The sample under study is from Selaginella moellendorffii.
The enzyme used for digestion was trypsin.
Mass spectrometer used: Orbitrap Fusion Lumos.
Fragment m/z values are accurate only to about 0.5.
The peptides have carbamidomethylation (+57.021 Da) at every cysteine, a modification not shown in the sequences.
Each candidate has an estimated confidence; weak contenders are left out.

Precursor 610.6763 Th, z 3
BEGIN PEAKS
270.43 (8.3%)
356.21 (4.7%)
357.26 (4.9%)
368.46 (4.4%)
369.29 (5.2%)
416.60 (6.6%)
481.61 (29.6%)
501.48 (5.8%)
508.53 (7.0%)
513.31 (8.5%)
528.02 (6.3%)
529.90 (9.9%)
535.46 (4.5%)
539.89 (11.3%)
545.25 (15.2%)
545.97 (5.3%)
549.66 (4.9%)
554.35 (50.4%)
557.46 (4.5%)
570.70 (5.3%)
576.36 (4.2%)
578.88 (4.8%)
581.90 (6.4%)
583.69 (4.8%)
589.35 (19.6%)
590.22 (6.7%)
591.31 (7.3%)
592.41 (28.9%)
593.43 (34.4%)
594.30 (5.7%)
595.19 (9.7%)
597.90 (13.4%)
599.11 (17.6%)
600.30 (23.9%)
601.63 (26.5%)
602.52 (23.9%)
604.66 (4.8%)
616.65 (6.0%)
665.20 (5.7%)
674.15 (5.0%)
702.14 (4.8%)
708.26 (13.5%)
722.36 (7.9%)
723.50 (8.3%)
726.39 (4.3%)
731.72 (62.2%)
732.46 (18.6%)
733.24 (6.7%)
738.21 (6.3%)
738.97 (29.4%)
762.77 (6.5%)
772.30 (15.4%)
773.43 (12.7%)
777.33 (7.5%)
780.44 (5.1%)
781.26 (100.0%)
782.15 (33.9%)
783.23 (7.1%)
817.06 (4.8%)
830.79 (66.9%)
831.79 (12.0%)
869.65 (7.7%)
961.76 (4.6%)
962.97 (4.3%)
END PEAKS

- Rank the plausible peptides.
  GIVVDEQKPFTSLQLR, 0.99

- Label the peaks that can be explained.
  - 369.29: b4
- 481.61: y8^2
- 545.25: y9^2
- 554.35: y14^3
- 557.46: b10^2
- 595.19: b6-H2O
- 708.26: b13^2
- 731.72: y12^2
- 781.26: y13^2
- 830.79: y14^2
- 869.65: b8

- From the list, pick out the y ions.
  y8, y9, y12, y13 and y14.

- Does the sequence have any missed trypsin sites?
  Zero missed sites.